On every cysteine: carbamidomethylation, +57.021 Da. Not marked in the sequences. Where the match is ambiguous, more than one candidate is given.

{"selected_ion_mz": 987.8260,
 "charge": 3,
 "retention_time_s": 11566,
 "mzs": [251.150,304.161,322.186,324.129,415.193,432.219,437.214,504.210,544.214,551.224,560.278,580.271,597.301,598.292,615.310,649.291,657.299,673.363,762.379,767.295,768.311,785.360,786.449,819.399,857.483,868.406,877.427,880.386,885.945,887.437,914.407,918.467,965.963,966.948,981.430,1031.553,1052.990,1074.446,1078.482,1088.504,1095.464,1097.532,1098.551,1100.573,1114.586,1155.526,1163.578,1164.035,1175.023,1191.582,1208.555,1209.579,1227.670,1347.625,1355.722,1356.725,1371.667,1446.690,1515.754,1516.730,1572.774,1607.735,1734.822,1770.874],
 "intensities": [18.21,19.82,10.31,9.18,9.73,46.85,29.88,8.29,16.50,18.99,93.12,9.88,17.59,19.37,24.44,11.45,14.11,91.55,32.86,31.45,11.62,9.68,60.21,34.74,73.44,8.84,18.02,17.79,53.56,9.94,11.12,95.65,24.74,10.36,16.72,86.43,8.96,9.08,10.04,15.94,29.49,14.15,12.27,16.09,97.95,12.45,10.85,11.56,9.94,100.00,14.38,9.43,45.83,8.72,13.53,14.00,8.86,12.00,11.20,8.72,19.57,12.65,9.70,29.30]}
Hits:
1. LHADPDLGVLCPTGCQLQEALLQQER (99%)
PTMs: only the fixed ones | Chemical formula: C125H205N37O42S2 | Calculated monoisotopic mass: 2960.4484 Da | Error: +2.6 ppm | Explained intensity: 74% | Cleavages seen: 20 of 25 | Taxon: Homo sapiens | Measured neutral mass: 2960.456 Da | Order taken from the database: L1-H2, P5-D6, P12-T13, Q18-E19, E25-R26
Fragment annotation: {"b2": 251.150, "y2": 304.161, "b3": 322.186, "internal HAD": 324.129, "y3-NH3": 415.193, "y3": 432.219, "b4": 437.214, "internal PTGCQ": 544.214, "y4": 560.278, "b6": 649.291, "internal PTGCQL": 657.299, "y5": 673.363, "b7": 762.379, "y6": 786.449, "b8": 819.399, "y7": 857.483, "y15-NH3++": 877.427, "y15++": 885.945, "b9": 918.467, "y16++": 965.963, "b10": 1031.553, "b19++": 1052.990, "b20++": 1088.504, "y9": 1114.586, "b11": 1191.582, "y10": 1227.670, "y11": 1355.722, "y11 isotope": 1356.725, "b13-H2O": 1371.667, "b14": 1446.690, "y12": 1515.754, "y13": 1572.774, "y15": 1770.874}

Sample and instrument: Sample from Homo sapiens. Experimental condition: material: peripheral blood mononuclear cell nuclear extract; treatment: none (nuclear proteome); extract: nuclear extract, FASP digest; method: label-free, SAX fractionation; fraction: SAX pH 3. Fragmentation technique: HCD.